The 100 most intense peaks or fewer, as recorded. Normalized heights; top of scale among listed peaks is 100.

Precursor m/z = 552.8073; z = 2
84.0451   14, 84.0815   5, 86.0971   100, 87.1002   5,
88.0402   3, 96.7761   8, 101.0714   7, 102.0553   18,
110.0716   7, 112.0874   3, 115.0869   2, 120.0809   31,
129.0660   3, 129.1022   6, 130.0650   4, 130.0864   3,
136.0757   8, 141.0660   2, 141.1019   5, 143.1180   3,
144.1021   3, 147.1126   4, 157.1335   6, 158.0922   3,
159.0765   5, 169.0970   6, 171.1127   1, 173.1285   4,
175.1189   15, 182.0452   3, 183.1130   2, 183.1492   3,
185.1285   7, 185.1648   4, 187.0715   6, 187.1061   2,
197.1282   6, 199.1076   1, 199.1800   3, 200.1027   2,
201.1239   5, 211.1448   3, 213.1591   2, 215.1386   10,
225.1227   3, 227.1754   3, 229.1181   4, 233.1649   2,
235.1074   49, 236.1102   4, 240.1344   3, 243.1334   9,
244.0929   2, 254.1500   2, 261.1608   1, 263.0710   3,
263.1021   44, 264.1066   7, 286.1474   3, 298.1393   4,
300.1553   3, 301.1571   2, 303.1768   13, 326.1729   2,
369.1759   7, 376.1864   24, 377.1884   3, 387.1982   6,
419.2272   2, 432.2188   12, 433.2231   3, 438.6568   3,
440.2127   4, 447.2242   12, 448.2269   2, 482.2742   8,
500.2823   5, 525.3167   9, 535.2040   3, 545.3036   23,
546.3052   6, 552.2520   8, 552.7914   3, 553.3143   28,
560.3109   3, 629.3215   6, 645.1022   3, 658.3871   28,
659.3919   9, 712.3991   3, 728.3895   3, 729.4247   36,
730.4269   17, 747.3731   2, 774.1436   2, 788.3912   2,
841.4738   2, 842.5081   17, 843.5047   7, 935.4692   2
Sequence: DFLALLEQR
Est. probability: 0.99
Close rivals: none close
Mods: none | Mass error: +2.3 ppm | Matched intensity: 69% | Backbone bonds with an ion: 7 of 8 | Observed mass: 1103.600 Da
Fragment matches: 84.05 Imm-E-H2O | 86.10 Imm-L/I | 87.10 Imm-L/I isotope | 88.04 a1 | 101.07 Imm-Q | 102.06 Imm-E | 112.09 Imm-R-NH3 | 120.08 Imm-F | 157.13 int(LA-CO) | 158.09 y1-NH3 | 175.12 y1 | 185.13 int(LA) | 199.18 int(LL-CO) | 215.14 int(LE-CO) | 225.12 int(LE-H2O) | 227.18 int(LL) | 233.16 int(FL-CO) | 235.11 a2 | 236.11 a2 isotope | 243.13 int(LE) | 261.16 int(FL) | 263.10 b2 | 264.11 b2 isotope | 286.15 y2-NH3 | 303.18 y2 | 376.19 b3 | 377.19 b3 isotope | 419.23 a4 | 432.22 y3 | 433.22 y3 isotope | 447.22 b4 | 448.23 b4 isotope | 545.30 y4 | 546.31 y4 isotope | 560.31 b5 | 658.39 y5 | 659.39 y5 isotope | 712.40 y6-NH3 | 729.42 y6 | 730.43 y6 isotope | 842.51 y7 | 843.50 y7 isotope

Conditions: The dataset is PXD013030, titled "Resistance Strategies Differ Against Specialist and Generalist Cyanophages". Sample details: organism: Synechococcus; treatment: cyanophage infection. Enzymatic digestion was performed using trypsin. MS/MS on Q Exactive, fragmentation by HCD.